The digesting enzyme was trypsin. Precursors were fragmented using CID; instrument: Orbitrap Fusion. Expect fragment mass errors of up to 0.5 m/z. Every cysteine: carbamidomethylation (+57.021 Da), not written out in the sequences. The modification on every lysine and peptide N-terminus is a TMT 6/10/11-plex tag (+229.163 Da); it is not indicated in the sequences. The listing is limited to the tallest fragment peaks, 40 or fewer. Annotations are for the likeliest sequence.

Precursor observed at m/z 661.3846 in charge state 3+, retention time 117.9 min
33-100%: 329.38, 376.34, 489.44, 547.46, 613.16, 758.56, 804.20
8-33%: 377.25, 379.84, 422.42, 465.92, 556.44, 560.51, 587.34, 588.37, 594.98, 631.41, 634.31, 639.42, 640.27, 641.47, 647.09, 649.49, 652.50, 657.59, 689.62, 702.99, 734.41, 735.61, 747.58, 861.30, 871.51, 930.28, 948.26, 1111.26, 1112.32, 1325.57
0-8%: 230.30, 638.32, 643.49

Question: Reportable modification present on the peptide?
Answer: Yes, the peptide has oxidation on M3.

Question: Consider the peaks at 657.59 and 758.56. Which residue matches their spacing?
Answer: It works out to 100.97, which fits threonine (T) (residue mass 101.05).

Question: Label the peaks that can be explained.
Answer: 376.34 = y1, 489.44 = y2, 560.51 = y3, 657.59 = y4, 758.56 = y5, 379.84 = y5^2+, 871.51 = y6, 329.38 = b1, 689.62 = b4, 861.30 = b6, 556.44 = b8^2+, 613.16 = b9^2+, 1325.57 = b10, 747.58 = b12^2+, 804.20 = b13^2+, 639.42 = y4-H2O, 638.32 = y10-H2O^2+, 465.92 = b7-H2O^2+, 547.46 = b8-H2O^2+, 702.99 = b11-H2O^2+, 377.25 = y1 isotope

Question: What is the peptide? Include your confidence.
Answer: VNM[Oxidation]VTASYITPALK - 99%

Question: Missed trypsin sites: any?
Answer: Missed cleavages: none.

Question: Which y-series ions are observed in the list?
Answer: y1, y2, y3, y4, y5 and y6.

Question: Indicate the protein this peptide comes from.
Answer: Alpha-aminoadipic semialdehyde synthase, mitochondrial (AASS, Q9UDR5), residues 571 to 584.